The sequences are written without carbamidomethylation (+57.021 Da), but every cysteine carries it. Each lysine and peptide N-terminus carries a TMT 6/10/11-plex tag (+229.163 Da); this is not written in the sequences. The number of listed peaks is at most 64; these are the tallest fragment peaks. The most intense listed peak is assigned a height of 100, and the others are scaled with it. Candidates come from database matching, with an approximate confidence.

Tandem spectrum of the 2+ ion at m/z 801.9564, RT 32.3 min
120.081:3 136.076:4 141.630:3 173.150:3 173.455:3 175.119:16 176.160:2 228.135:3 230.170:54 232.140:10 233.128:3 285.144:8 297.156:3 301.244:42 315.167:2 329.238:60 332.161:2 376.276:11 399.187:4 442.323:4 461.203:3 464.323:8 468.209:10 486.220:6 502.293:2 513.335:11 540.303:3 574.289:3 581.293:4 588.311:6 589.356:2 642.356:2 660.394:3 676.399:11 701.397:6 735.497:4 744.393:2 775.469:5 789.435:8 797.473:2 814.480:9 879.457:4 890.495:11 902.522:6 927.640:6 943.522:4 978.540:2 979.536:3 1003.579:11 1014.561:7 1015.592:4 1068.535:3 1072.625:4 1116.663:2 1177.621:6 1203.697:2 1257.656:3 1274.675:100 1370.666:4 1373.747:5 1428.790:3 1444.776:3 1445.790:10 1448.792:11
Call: VPYAELLGLQDR
Confidence: confident, 99%
Runners-up: none close
Modified residues: only the fixed ones
Precursor mass error: +0.2 ppm
Explained intensity: 62%
Cleavages seen: 9 of 11
Taxon: Homo sapiens
Measured neutral mass: 1601.898 Da
Peak assignments:
120.081 3 unassigned
136.076 4 immonium Y
141.630 3 unassigned
173.150 3 unassigned
173.455 3 unassigned
175.119 16 y1
176.160 2 unassigned
228.135 3 unassigned
230.170 54 whole tag
232.140 10 unassigned
233.128 3 unassigned
285.144 8 unassigned
297.156 3 unassigned
301.244 42 a1
315.167 2 unassigned
329.238 60 b1
332.161 2 PYA internal
376.276 11 unassigned
399.187 4 unassigned
442.323 4 unassigned
461.203 3 PYAE internal
464.323 8 unassigned
468.209 10 unassigned
486.220 6 unassigned
502.293 2 unassigned
513.335 11 unassigned
540.303 3 unassigned
574.289 3 PYAEL internal
581.293 4 unassigned
588.311 6 y5
589.356 2 b3
642.356 2 unassigned
660.394 3 b4
676.399 11 unassigned
701.397 6 y6
735.497 4 unassigned
744.393 2 unassigned
775.469 5 unassigned
789.435 8 b5
797.473 2 unassigned
814.480 9 y7
879.457 4 unassigned
890.495 11 unassigned
902.522 6 b6
927.640 6 unassigned
943.522 4 y8
978.540 2 unassigned
979.536 3 unassigned
1003.579 11 unassigned
1014.561 7 y9
1015.592 4 unassigned
1068.535 3 unassigned
1072.625 4 b8
1116.663 2 unassigned
1177.621 6 y10
1203.697 2 unassigned
1257.656 3 y11-NH3
1274.675 100 y11
1370.666 4 unassigned
1373.747 5 unassigned
1428.790 3 b11
1444.776 3 unassigned
1445.790 10 unassigned
1448.792 11 unassigned

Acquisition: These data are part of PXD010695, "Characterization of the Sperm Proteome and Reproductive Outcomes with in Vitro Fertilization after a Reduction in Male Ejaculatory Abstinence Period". The origin of the sample is Homo sapiens. Enzyme: trypsin. Measured on Orbitrap Fusion (HCD).